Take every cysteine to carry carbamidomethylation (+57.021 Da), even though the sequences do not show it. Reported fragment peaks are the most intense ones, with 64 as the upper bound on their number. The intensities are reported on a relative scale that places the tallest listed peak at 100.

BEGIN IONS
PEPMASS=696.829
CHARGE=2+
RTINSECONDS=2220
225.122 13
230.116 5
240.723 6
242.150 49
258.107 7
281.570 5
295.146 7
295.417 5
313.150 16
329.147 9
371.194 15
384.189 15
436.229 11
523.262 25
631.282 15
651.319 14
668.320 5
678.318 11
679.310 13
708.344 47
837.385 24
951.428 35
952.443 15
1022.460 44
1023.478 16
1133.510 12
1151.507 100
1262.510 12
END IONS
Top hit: LQEANEGQSFNR
Conf.: high
PTMs: none; Molecular formula: C57H89N19O22; Monoisotopic mass: 1391.6430 Da; Share of listed intensity explained: 75%; Bonds covered: 8 of 11; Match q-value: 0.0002; Protein's organism: Ramazzottius varieornatus; Residues whose order the peaks leave open: L1-Q2, F10-R12
Annotation: b2-17 at 225.122, internal QE-28 at 230.116, b2 at 242.150, internal QE at 258.107, internal QEA at 329.147, b3 at 371.194, y3 at 436.229, y4 at 523.262, y11-18^2+ at 631.282, y5 at 651.319, y6 at 708.344, y7 at 837.385, y8 at 951.428, y9 at 1022.460, y10 at 1151.507

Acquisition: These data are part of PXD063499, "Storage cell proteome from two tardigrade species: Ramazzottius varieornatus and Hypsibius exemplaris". Species listed for the study: Ramazzottius varieornatus and Hypsibius exemplaris. Conditions of this sample: material: storage cells; treatment: starved 48 h. The digest was prepared with trypsin. Instrument: Orbitrap Exploris 480, HCD.